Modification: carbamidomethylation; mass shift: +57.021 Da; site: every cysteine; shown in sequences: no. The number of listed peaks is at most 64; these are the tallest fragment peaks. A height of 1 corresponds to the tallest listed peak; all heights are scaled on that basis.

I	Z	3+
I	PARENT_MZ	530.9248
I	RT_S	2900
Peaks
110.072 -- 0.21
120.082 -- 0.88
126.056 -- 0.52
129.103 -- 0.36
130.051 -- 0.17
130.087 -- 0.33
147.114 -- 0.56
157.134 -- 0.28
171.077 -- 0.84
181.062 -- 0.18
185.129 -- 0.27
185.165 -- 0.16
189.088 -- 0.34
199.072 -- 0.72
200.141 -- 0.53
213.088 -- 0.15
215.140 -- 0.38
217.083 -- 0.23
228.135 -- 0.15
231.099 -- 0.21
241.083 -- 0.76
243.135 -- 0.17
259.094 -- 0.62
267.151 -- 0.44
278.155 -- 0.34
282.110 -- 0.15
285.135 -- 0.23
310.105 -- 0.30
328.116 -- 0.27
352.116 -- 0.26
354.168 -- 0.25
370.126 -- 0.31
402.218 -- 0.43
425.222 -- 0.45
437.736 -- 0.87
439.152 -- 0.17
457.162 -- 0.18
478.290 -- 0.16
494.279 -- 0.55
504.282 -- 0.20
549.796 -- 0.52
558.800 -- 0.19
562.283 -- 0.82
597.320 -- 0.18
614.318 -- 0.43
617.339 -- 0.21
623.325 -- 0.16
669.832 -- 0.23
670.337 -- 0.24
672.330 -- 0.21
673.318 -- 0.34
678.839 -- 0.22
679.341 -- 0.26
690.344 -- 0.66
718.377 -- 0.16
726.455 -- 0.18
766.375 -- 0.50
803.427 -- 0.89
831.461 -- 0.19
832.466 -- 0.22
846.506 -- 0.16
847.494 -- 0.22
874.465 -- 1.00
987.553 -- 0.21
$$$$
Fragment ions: y1 +K = 147.114 | y2 +M = 278.155 | y3 +F = 425.222 | y4 +H = 562.283 | y5 +Q = 690.344 | y6 +L = 803.427 | y6^2+ = 402.218 | y7 +A = 874.465 | y7^2+ = 437.736 | y8 +L = 987.553 | y8^2+ = 494.279 | y9^2+ +E = 558.800 | y10^2+ +E = 623.325 | b2 +ES = 217.083 | y1-18 = 129.103 | y1-17 = 130.087 | y5-17 = 673.318 | y9-18^2+ = 549.796 | y10-18^2+ = 614.318 | y11-18^2+ = 678.839 | b2-18 = 199.072 | b3-18 = 328.116 | b4-18 = 457.162 | a2 = 189.088 | internal LA-28 = 157.134 | internal LA = 185.129 | internal EL-28 = 215.140 | internal Q[+0.9840]E-28 = 231.099 | internal Q[+0.9840]E-18 = 241.083 | internal EL = 243.135 | internal Q[+0.9840]E = 259.094 | internal HF = 285.135 | Imm-H = 110.072 | Imm-F = 120.082 | y11-18^2+ M+1 = 679.341
Assignment: ESQ[+0.9840]EELALQHFMK
Reliability: near certain, 99%
Alternative assignments: n/a
Modified residues: deamidation on Q3
Formula: C69H107N17O24S
Calculated monoisotopic mass: 1589.7396 Da
Precursor error: +8.2 ppm
Share of listed intensity explained: 67%
Bonds covered: 11 of 12
Source protein: TNF receptor-associated factor 1 (TRAF1, Q13077)
Location: 171-183
Taxon: Homo sapiens
Neutral mass: 1589.753 Da
Stretches of unproven order: E1-S2

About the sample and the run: Derived from Homo sapiens. Tandem mass spectra were obtained by HCD.